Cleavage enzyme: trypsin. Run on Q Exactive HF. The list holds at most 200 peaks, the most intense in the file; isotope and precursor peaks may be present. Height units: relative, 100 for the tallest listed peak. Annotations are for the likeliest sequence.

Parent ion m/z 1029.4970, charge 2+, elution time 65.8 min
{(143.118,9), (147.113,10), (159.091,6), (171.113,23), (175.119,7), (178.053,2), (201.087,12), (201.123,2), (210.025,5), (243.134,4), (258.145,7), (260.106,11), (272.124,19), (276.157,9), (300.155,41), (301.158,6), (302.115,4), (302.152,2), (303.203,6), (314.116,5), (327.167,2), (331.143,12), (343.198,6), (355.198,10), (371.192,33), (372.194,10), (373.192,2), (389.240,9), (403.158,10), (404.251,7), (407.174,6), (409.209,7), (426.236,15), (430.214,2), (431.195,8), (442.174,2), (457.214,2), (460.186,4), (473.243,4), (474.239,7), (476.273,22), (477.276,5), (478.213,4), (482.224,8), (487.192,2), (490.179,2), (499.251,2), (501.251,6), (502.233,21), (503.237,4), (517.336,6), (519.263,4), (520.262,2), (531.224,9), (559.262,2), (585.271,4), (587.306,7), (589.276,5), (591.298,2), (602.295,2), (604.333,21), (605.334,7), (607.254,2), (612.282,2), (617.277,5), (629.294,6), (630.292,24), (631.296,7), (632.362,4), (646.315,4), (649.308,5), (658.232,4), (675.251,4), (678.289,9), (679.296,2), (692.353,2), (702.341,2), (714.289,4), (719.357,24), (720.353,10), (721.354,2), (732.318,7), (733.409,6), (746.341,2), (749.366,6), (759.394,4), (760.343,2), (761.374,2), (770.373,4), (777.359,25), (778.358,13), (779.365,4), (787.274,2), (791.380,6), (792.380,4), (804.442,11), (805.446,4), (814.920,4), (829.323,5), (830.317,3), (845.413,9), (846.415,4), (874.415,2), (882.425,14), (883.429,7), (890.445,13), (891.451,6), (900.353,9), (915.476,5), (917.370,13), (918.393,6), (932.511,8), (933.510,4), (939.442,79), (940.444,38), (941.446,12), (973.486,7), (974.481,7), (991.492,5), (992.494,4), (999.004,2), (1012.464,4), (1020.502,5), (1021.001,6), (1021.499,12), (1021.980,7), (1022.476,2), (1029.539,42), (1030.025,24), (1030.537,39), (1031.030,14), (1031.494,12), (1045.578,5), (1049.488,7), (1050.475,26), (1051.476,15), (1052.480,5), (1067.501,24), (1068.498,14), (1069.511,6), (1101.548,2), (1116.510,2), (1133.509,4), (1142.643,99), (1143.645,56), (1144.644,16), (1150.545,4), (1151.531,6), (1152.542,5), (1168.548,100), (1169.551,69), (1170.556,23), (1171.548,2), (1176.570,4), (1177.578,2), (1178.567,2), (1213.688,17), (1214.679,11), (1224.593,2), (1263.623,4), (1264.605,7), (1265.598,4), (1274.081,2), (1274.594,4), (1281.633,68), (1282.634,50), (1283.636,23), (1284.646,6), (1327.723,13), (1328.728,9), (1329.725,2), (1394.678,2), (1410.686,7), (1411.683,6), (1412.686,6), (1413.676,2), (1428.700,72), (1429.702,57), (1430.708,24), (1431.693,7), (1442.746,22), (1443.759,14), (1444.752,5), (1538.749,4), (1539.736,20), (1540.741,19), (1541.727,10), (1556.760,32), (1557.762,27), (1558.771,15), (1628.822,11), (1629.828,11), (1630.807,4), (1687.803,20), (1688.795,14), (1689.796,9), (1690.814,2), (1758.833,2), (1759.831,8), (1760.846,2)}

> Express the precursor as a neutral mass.
Subtract 1.00728 from the m/z and multiply the result by 2: 2056.979 Da.

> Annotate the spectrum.
147.113 y_1
276.157 y_2
389.240 y_3
476.273 y_4
604.333 y_5
719.357 y_6
882.425 y_7
939.442 y_8
1067.501 y_9
1168.548 y_10
1281.633 y_11
1428.700 y_12
1556.760 y_13
1687.803 y_14
1758.833 y_15
171.113 b_2
300.155 b_3
371.192 b_4
502.233 b_5
630.292 b_6
777.359 b_7
890.445 b_8
991.492 b_9
1176.570 b_11
258.145 y_2-18
587.306 y_5-17
1049.488 y_9-18
1050.475 y_9-17
1150.545 y_10-18
1151.531 y_10-17
1263.623 y_11-18
1264.605 y_11-17
1410.686 y_12-18
1538.749 y_13-18
1539.736 y_13-17
770.373 y_13-17^2
612.282 b_6-18
973.486 b_9-18
1101.548 b_10-18
143.118 a_2
343.198 a_4
474.239 a_5
602.295 a_6
749.366 a_7
201.087 int(AE)
201.123 int(SL)
243.134 int(LE)
260.106 int(MQ)
272.124 int(AEA)
331.143 int(AMQ)
407.174 int(MQF)
460.186 int(EAMQ)
478.213 int(AMQF)
520.262 int(MQFL)
301.158 b_3 M+1
372.194 b_4 M+1
477.276 y_4 M+1
503.237 b_5 M+1
605.334 y_5 M+1
631.296 b_6 M+1
778.358 b_7 M+1
779.365 b_7 M+2
883.429 y_7 M+1
891.451 b_8 M+1
940.444 y_8 M+1
941.446 y_8 M+2
974.481 b_9-18 M+1
992.494 b_9 M+1
1051.476 y_9-17 M+1
1052.480 y_9-17 M+2
1068.498 y_9 M+1
1152.542 y_10-17 M+1
1169.551 y_10 M+1
1170.556 y_10 M+2
1177.578 b_11 M+1
1265.598 y_11-17 M+1
1282.634 y_11 M+1
1283.636 y_11 M+2
1284.646 y_11 M+3
1411.683 y_12-18 M+1
1412.686 y_12-18 M+2
1429.702 y_12 M+1
1430.708 y_12 M+2
1540.741 y_13-17 M+1
1557.762 y_13 M+1
1558.771 y_13 M+2
1688.795 y_14 M+1
1689.796 y_14 M+2

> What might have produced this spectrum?
* VAEAMQFLTQGYDQSLEK	99%

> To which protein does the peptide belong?
GTP cyclohydrolase 1 (folE, Q55759), residues 77 to 94.